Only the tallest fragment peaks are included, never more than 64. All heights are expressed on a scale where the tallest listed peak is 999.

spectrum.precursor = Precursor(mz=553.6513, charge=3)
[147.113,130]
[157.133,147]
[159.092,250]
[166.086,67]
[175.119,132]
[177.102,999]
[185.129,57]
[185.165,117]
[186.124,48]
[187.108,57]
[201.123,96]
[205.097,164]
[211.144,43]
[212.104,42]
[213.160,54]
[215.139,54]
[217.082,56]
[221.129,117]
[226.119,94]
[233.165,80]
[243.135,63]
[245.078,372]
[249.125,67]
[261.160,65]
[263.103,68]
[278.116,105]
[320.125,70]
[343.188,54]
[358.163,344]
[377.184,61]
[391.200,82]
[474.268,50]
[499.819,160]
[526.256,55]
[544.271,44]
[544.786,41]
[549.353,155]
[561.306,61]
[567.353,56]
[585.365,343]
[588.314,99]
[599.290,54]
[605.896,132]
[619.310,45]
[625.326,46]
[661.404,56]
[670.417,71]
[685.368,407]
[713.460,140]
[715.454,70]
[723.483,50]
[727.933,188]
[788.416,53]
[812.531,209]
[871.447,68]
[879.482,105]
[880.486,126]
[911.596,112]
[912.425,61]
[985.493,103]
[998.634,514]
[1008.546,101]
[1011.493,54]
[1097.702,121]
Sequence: GFDELVSVVKPIVEK (prob. 0.99)
Chemical formula: C77H127N17O23
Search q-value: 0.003
Neutral mass: 1657.932 Da
Specificity: one end was not made by the enzyme
Residues whose order the peaks leave open: G1-F2, P11-E14
Fragment annotation:
- a2, 177.10
- y9, 998.63
- int. DE, 245.08
- int. DEL, 358.16
- y5, 585.37
- y7, 812.53
- y13^2, 727.93
- b2, 205.10
- y9^2, 499.82
- y10^2, 549.35
- y6, 713.46
- y11^2, 605.90
- y1, 147.11
- y10, 1097.70
- int. LV-CO, 185.17
- y8, 911.60
- y12^2, 670.42
- b3, 320.13
- int. FD, 263.10
- int. EL, 243.14
- int. VS, 187.11
- int. DE-CO, 217.08
- y12-H2O^2, 661.40
- y5-H2O, 567.35
- int. EL-CO, 215.14
- int. LV, 213.16
- int. PI, 211.14

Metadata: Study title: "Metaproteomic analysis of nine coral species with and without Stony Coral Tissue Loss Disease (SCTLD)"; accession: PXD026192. Recorded for this sample: organism: Meandrina meandrites; material: coral nubbin (tissue with skeleton). The protein sample was treated with trypsin for digestion. Note that the instrument was Orbitrap Fusion Lumos.